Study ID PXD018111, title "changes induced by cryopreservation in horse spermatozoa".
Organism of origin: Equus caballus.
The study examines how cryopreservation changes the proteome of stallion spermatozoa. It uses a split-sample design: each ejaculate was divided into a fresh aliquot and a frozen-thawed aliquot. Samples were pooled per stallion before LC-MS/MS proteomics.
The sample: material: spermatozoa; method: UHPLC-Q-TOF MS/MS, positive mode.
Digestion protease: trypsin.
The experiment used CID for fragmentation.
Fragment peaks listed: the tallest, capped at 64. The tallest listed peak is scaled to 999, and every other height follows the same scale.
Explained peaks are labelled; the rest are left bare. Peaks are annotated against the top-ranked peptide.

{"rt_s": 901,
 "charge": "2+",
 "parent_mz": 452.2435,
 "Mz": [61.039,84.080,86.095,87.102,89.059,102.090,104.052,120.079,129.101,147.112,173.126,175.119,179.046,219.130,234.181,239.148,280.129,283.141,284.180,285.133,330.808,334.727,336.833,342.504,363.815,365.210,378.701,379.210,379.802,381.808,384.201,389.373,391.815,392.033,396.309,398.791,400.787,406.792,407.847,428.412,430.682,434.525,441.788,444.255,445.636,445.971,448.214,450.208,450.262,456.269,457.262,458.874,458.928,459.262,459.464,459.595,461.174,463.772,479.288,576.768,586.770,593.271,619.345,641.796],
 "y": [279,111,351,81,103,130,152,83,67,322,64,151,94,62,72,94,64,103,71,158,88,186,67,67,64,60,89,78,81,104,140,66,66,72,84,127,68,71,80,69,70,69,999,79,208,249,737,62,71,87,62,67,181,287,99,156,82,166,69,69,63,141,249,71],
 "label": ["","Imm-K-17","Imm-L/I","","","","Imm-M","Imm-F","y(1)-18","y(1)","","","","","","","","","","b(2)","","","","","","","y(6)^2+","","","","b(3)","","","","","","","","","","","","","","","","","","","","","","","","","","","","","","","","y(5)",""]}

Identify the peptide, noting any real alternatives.
FHVEMLK
Confidence in the match: 95%

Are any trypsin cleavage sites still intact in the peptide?
None.

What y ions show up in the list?
y1, y5 and y6.

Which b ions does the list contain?
b2 and b3.

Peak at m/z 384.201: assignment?
The peak at m/z 384.201 belongs to b(3), i.e. the first 3 residues (FHV), charge 1+.